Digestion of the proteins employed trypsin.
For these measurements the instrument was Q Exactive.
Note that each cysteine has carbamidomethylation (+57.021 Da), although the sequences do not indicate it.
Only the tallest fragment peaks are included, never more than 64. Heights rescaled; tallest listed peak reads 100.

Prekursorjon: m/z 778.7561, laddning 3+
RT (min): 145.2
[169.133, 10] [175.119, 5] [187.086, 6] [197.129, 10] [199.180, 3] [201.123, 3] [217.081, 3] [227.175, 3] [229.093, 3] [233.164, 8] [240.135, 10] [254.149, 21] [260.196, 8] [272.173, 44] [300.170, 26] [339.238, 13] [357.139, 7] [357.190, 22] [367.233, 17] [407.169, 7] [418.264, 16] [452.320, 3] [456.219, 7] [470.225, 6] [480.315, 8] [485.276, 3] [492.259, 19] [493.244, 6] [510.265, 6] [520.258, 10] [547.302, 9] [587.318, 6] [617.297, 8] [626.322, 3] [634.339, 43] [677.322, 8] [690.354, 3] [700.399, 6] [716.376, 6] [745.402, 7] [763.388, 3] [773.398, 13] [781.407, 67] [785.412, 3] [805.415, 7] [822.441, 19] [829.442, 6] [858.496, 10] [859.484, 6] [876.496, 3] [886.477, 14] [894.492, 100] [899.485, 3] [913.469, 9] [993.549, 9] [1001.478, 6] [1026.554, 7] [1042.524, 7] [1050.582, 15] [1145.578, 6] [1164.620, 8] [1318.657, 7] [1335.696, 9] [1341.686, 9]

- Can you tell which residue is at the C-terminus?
  Lysine (K).

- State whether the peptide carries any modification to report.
  Negative.

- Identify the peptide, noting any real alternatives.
  LWGYPVGILGNNGVLFSESALK
Conf.: 99%

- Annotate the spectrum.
  int(PV-CO) 169.133
int(PV) 197.129
int(IL-CO) 199.180
y4-NH3^2+ 201.123
int(SE) 217.081
int(IL) 227.175
int(NN) 229.093
int(PVG) 254.149
y2 260.196
a2 272.173
b2 300.170
b3 357.190
int(PVGI) 367.233
int(WGY) 407.169
y4 418.264
int(PVGIL) 480.315
a4 492.259
b4 520.258
y5 547.302
b5 617.297
y6 634.339
b6 716.376
a7 745.402
y7-H2O 763.388
b7 773.398
y7 781.407
y17^2+ 859.484
b8 886.477
y8 894.492
y18-NH3^2+ 899.485
y9 993.549
y10 1050.582
y11 1164.620
y13-NH3 1318.657
y13 1335.696
b13 1341.686

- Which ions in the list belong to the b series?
  b2, b3, b4, b5, b6, b7, b8 and b13.

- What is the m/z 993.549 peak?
  The identity of the m/z 993.549 peak is y9: the last 9 residues (VLFSESALK), charge 1+.